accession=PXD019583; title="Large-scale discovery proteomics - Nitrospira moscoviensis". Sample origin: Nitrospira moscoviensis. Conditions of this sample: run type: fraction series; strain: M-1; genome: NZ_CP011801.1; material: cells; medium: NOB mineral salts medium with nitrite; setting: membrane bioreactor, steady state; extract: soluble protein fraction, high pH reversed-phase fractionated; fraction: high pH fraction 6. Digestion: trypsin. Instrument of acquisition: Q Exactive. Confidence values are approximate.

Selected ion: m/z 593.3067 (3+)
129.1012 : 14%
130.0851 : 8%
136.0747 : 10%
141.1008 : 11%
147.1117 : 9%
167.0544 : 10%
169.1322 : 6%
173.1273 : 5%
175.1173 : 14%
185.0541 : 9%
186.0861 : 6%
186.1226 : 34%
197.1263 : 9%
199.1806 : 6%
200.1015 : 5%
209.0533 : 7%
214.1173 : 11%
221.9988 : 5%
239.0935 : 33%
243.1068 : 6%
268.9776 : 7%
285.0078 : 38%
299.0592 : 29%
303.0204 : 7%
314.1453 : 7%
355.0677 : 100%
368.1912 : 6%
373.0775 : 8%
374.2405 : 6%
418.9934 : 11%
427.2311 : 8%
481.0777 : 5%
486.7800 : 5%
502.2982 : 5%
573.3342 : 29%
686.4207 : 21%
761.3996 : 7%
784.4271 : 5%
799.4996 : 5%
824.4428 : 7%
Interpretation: NVTAMFADEIIAQNIK, fairly high, 90%
Mods: none
Molecular formula: C78H128N20O25S
Monoisotopic mass: 1776.9080 Da
Error: -5.5 ppm
Matched intensity: 31%
Protein match: non-specific protein-tyrosine kinase (NITMOv2_3413, A0A0K2GFR4)
Position in protein: 147-162
Species: Nitrospira moscoviensis
Precursor neutral mass: 1776.898 Da
Residues the ladder does not order: N1-V2, T3-E9, N14-I15
Explained peaks:
129.1012 → y1-H2O
130.0851 → y1-NH3
147.1117 → y1
186.1226 → a2
214.1173 → b2
314.1453 → int AQN
368.1912 → b4-H2O
374.2405 → y3
427.2311 → int IAQN
502.2982 → y4
573.3342 → y5
686.4207 → y6
799.4996 → y7